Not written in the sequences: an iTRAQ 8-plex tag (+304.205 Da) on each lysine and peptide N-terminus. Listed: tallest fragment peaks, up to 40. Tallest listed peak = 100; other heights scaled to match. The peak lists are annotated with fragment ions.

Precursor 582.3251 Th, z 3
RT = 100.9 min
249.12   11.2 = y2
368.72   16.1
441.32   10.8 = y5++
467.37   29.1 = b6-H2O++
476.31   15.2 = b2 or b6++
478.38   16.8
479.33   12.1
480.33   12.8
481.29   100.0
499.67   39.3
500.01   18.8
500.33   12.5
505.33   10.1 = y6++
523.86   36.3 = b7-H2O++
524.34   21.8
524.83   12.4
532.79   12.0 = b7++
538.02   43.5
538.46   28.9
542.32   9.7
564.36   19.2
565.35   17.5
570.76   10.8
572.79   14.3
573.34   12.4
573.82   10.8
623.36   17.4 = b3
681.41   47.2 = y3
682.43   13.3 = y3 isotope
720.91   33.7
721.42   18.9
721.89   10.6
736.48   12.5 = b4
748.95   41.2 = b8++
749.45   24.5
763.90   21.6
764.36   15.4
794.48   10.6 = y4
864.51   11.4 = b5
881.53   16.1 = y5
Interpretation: NGFIQSLKDD (confidence 99%)
Monoisotopic mass: 1743.9617 Da
Share of listed intensity explained: 35%
Source protein: Immunoglobulin G-binding protein A (spa, P38507)
Observed mass: 1743.953 Da
Residues the ladder does not order: N1-F3

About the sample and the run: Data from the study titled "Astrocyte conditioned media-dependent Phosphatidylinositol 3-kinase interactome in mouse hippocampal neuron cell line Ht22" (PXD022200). The sample under study is from Mus musculus. The study asks which proteins bind neuronal PI3K in response to astrocyte-secreted signals. Light formalin crosslinking, p85 PI3K immunoprecipitation, urea denaturation, TCEP/4-vinylpyridine, trypsin digest, iTRAQ 8plex, pooled; C18 pH 2 cleanup plus high-pH RP fractions; 260-min nano-LC C18, Orbitrap Fusion SPS-MS3 reporter quantification. The protein sample was treated with trypsin for digestion. These are CID spectra acquired on Orbitrap Fusion. Fragments were measured at unit resolution, so match them within 0.5 m/z.